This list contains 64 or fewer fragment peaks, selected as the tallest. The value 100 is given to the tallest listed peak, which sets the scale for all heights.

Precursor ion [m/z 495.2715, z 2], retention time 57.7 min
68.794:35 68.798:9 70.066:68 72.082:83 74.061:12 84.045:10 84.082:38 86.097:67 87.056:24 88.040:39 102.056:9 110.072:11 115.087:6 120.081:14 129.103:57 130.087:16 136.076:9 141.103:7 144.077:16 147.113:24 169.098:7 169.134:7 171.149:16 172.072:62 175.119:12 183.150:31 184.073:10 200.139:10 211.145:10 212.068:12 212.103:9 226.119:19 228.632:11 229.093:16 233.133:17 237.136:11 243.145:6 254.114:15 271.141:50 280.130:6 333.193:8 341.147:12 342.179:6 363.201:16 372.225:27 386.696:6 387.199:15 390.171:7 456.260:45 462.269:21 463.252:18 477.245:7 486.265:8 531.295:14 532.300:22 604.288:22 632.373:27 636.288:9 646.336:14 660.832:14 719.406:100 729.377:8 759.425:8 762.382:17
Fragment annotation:
y1 +R 175.119
y3 +TS 363.201
y4 +V 462.269
y6 +GL 632.373
y7 +S 719.406
b2 +NG 172.072
b3 +V 271.141
b3-NH3 254.114
b4-NH3 341.147
a1 87.056
a2 144.077
a3 243.145
precursor-H2O^2+ 486.265
imm V 72.082
imm T 74.061
imm L/I 86.097
Candidates:
1. NGVSGLVTSR: confident
Mass error: -1.7 ppm
Intensity explained: 40%
Backbone bonds with an ion: 6 of 9
Protein: Ephrin type-A receptor 2 (Epha2, Q03145)
Species: Mus musculus
Residues the ladder does not order: N1-G2, G5-L6, T8-S9

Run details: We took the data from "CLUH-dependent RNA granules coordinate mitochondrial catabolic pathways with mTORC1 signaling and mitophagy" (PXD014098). The material is from Mus musculus. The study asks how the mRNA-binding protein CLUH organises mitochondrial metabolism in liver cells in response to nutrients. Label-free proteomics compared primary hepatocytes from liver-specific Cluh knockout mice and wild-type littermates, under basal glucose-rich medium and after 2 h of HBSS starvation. Sample details: material: primary hepatocytes; genotype: liver-specific Cluh knockout. Enzyme: trypsin. Instrument: Q Exactive (fragmentation by HCD).